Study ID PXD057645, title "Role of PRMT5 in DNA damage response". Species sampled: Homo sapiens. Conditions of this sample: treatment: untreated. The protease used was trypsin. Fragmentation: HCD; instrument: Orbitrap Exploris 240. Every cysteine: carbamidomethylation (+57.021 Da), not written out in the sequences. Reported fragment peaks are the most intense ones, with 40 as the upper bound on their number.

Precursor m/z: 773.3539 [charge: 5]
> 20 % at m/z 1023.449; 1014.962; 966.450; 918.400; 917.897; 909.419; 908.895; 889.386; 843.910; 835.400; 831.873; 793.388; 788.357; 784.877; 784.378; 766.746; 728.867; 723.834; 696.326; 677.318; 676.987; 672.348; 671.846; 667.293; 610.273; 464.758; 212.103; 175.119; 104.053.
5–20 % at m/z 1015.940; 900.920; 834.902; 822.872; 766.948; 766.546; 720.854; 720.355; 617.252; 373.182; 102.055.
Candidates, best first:
  RTDEDRTVMDGGLESDGPNMTENGLEDESRPQRR (0.99)
Modified residues: none | Error: +2.3 ppm | Share of listed intensity explained: 88% | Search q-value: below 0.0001 | Protein's organism: Homo sapiens | Measured neutral mass: 3861.733 Da | Residues the ladder does not order: R1-D3, E4-D5, R6-D10, G24-D27, E28-R33
Fragment matches: 175.12 -> y1 +R; 464.76 -> y7++; 671.85 -> y11++; 728.87 -> y12++ +N; 793.39 -> y13++ +E; 843.91 -> y14++ +T; 966.45 -> y16++ +NM; 676.99 -> y17+++ +P; 373.18 -> b3 +RTD; 617.25 -> b5 +ED; 610.27 -> b10++; 667.29 -> b12++ +GG; 723.83 -> b13++ +L; 788.36 -> b14++ +E; 831.87 -> b15++ +S; 889.39 -> b16++ +D; 917.90 -> b17++ +G; 1023.45 -> b19++ +PN; 720.36 -> y12-NH3++; 784.38 -> y13-H2O++; 784.88 -> y13-NH3++; 834.90 -> y14-H2O++; 835.40 -> y14-NH3++; 900.92 -> y15-NH3++; 822.87 -> b15-H2O++; 908.90 -> b17-H2O++; 212.10 -> internal-PN; 102.06 -> imm. E; 104.05 -> imm. M; 672.35 -> y11++ isotope; 677.32 -> y17+++ isotope; 720.85 -> y12-NH3++ isotope; 918.40 -> b17++ isotope